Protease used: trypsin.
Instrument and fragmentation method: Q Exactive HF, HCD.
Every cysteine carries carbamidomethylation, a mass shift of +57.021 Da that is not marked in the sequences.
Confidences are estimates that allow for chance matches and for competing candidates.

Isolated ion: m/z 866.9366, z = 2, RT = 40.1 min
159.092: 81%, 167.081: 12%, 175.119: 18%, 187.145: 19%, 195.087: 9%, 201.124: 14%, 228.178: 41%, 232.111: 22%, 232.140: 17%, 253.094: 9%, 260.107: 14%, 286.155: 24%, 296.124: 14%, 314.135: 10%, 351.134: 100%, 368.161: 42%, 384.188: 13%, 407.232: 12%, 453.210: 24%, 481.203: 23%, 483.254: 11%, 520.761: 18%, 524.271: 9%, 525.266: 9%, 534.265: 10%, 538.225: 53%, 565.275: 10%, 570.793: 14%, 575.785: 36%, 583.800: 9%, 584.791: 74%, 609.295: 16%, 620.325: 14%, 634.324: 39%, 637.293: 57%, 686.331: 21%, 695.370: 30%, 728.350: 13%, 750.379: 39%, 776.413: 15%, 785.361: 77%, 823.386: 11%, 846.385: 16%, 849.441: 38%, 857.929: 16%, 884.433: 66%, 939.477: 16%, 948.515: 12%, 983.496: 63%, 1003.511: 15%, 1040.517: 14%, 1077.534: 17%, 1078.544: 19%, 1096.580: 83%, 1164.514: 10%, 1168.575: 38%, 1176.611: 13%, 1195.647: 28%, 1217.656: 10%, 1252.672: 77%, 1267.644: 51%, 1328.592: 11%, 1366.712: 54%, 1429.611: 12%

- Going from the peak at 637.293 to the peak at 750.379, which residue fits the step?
  They sit 113.086 apart, and that matches leucine or isoleucine (L/I) (residue mass 113.084).

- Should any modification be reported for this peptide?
  No, none.

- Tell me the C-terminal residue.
  Arginine (R).

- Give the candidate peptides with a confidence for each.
  - DLDHGVLVVGYGFEGR (prob. 0.99)

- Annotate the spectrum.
  175.119	y1
232.140	y2
565.275	y5
785.361	y7
884.433	y8
983.496	y9
1096.580	y10
1195.647	y11
1252.672	y12
695.370	y13++
481.203	b4
538.225	b5
637.293	b6
750.379	b7
849.441	b8
948.515	b9
201.124	a2
453.210	a4
857.929	precursor-H2O++
195.087	HG internal
253.094	DH internal
368.161	YGF internal

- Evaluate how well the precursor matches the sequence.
  Against the calculated m/z of 866.9363, the error is +0.4 ppm.